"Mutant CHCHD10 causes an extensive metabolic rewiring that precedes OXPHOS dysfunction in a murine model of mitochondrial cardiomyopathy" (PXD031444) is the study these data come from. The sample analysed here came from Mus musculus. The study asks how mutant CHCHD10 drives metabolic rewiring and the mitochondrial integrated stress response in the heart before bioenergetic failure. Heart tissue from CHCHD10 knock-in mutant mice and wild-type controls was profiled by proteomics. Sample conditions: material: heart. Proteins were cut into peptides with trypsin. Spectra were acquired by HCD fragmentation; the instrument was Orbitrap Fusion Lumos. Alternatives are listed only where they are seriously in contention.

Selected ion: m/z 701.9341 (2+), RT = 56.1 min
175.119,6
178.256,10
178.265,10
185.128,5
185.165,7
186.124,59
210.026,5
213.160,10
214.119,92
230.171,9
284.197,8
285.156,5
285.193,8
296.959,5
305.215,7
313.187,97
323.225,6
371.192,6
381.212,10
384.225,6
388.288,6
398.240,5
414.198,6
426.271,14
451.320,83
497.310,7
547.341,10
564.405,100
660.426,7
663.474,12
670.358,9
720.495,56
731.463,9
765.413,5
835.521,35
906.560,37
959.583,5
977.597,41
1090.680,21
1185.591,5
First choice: NVVIAADGVLK(+304.21) 99%
Mods: a TMTpro tag on K11
Elemental formula: C57[13C]7H112N14[15N]2O18
Monoisotopic mass: 1401.8516 Da
Intensity explained: 84%
Organism: Mus musculus
Residues whose order the peaks leave open: N1-V2
Ions assigned: 564.41 y2, 313.19 b3, 214.12 b2, 451.32 y1, 186.12 a2, 720.50 y4, 977.60 y7, 906.56 y6, 835.52 y5, 1090.68 y8, 426.27 b4, 663.47 y3, 213.16 internal VI, 284.20 internal VIA, 285.19 a3, 185.17 internal VI-CO, 305.22 intact tag, 497.31 b5, 371.19 internal IAAD, 185.13 internal IA, 959.58 y7-H2O